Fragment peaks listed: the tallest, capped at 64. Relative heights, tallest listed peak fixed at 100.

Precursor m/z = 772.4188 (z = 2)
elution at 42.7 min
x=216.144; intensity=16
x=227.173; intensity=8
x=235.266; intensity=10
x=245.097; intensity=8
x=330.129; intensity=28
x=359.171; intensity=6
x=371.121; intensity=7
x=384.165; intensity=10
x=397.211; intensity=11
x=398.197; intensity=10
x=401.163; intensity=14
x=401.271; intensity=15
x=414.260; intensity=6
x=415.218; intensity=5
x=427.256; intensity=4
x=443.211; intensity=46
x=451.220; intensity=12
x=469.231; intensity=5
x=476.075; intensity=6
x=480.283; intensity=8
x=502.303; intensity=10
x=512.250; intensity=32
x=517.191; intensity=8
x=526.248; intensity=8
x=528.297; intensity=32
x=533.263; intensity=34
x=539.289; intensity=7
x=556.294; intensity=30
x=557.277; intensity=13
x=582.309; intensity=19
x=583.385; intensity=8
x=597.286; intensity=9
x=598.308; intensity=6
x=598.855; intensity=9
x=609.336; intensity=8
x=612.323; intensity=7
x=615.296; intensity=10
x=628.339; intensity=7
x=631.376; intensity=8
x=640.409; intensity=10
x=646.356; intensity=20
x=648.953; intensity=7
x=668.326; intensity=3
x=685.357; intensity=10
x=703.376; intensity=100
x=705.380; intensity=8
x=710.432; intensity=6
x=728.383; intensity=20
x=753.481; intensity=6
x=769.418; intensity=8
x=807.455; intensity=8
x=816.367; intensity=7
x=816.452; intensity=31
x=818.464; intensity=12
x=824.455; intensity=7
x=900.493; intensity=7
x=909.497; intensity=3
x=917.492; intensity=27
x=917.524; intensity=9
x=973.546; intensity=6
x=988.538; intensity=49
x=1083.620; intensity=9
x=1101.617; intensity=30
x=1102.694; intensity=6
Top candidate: AEELLATLGLASEAR
Posterior probability: 0.99
Other possibilities: none found
Modified residues: none | Monoisotopic mass: 1542.8253 Da | Precursor mass error: -1.5 ppm | Explained intensity: 55% | Backbone bonds with an ion: 8 of 14 | Protein match: ABC transporter ATP-binding protein (CCNA_00881, A0A0H3C816) | Species: Caulobacter vibrioides | Observed mass: 1542.823 Da | Order taken from the database: A1-E3, A11-R15
Fragment assignments:
x=216.144; intensity=16; id=?
x=227.173; intensity=8; id=int LL
x=235.266; intensity=10; id=?
x=245.097; intensity=8; id=?
x=330.129; intensity=28; id=b3
x=359.171; intensity=6; id=?
x=371.121; intensity=7; id=?
x=384.165; intensity=10; id=?
x=397.211; intensity=11; id=?
x=398.197; intensity=10; id=?
x=401.163; intensity=14; id=?
x=401.271; intensity=15; id=?
x=414.260; intensity=6; id=?
x=415.218; intensity=5; id=a4
x=427.256; intensity=4; id=int ELLA
x=443.211; intensity=46; id=b4
x=451.220; intensity=12; id=?
x=469.231; intensity=5; id=?
x=476.075; intensity=6; id=?
x=480.283; intensity=8; id=?
x=502.303; intensity=10; id=?
x=512.250; intensity=32; id=?
x=517.191; intensity=8; id=?
x=526.248; intensity=8; id=?
x=528.297; intensity=32; id=a5
x=533.263; intensity=34; id=y5
x=539.289; intensity=7; id=?
x=556.294; intensity=30; id=b5
x=557.277; intensity=13; id=?
x=582.309; intensity=19; id=?
x=583.385; intensity=8; id=?
x=597.286; intensity=9; id=?
x=598.308; intensity=6; id=?
x=598.855; intensity=9; id=y12-H2O^2
x=609.336; intensity=8; id=?
x=612.323; intensity=7; id=?
x=615.296; intensity=10; id=?
x=628.339; intensity=7; id=y6-H2O
x=631.376; intensity=8; id=?
x=640.409; intensity=10; id=?
x=646.356; intensity=20; id=y6
x=648.953; intensity=7; id=?
x=668.326; intensity=3; id=?
x=685.357; intensity=10; id=y7-H2O
x=703.376; intensity=100; id=y7
x=705.380; intensity=8; id=?
x=710.432; intensity=6; id=?
x=728.383; intensity=20; id=b7
x=753.481; intensity=6; id=?
x=769.418; intensity=8; id=?
x=807.455; intensity=8; id=?
x=816.367; intensity=7; id=?
x=816.452; intensity=31; id=y8
x=818.464; intensity=12; id=?
x=824.455; intensity=7; id=?
x=900.493; intensity=7; id=?
x=909.497; intensity=3; id=?
x=917.492; intensity=27; id=y9
x=917.524; intensity=9; id=?
x=973.546; intensity=6; id=?
x=988.538; intensity=49; id=y10
x=1083.620; intensity=9; id=y11-H2O
x=1101.617; intensity=30; id=y11
x=1102.694; intensity=6; id=?

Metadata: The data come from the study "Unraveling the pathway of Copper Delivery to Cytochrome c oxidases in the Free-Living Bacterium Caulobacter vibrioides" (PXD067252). Sample origin: Caulobacter vibrioides NA1000. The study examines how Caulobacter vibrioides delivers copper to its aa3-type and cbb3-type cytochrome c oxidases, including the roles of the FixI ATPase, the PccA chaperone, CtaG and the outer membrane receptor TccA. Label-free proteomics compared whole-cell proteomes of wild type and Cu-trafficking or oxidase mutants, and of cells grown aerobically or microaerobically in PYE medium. Sample details: strain: NA1000; material: whole cells. Enzymatic digestion was performed using trypsin. The mass spectrometer used for acquisition was timsTOF Pro.